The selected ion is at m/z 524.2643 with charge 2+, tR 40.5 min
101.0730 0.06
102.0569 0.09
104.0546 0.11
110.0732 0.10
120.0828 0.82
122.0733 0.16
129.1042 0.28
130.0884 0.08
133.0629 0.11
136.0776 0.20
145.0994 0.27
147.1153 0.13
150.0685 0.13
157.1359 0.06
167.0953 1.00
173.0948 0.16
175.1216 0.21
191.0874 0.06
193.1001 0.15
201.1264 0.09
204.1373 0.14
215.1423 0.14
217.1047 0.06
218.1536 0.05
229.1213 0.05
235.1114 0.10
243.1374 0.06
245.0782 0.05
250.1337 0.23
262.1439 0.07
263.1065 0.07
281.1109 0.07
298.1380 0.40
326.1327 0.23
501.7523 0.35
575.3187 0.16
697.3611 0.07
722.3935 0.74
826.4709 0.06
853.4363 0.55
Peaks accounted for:
102.0569 E immonium
104.0546 M immonium
110.0732 H immonium
120.0828 F immonium
167.0953 a1+
175.1216 y1+
215.1423 int IT
298.1380 a2+
326.1327 b2+
575.3187 y5+
722.3935 y6+
853.4363 y7+
Rank 1: H[Carbamidomethyl]MFGITER
Conf.: low, 50%
Could also be: [Carbamidomethyl]-HMFGITER [low, 40%]
Protein match: Small ribosomal subunit protein uS4 (rpsD, A0A1D2KMZ7)
Neutral mass: 1046.514 Da

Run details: Conditions of this sample: material: bacterial cells; medium: meat simulation medium; time: exponential growth phase. Proteins were digested with trypsin. MS2 spectra: HCD, acquired on Q Exactive HF-X.